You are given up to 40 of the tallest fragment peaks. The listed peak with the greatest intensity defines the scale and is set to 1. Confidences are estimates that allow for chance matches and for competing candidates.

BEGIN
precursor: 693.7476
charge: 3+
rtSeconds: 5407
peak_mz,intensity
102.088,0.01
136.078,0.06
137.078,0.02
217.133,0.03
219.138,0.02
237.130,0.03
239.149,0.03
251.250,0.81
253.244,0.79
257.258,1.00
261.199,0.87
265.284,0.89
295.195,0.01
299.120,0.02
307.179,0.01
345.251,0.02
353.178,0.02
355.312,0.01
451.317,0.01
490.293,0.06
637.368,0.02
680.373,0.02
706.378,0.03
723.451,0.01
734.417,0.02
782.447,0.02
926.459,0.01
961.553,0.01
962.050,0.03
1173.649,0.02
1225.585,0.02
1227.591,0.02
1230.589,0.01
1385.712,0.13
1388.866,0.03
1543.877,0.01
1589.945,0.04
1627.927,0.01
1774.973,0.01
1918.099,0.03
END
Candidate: [TMTpro]-GQPFYAVEK[TMTpro]K[TMTpro]
Confidence in the match: 90%
Also possible: none close
Mass error: -6.5 ppm; Matched intensity: 4%; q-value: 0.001; Precursor neutral mass: 2078.221 Da
Identified fragments:
- y1, 451.317
- y8, 1589.945
- b2, 490.293
- b4, 734.417
- imm(Y), 136.078

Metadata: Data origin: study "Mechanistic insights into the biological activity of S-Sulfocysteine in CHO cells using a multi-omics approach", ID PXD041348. Source organism: Cricetulus griseus. Recorded for this sample: run type: fraction series; strain: CHO-K1 GS; material: cells; extract: tryptic peptides, high pH reversed-phase fraction; fraction: fraction 4. For digestion, trypsin was used. Instrument: timsTOF Pro.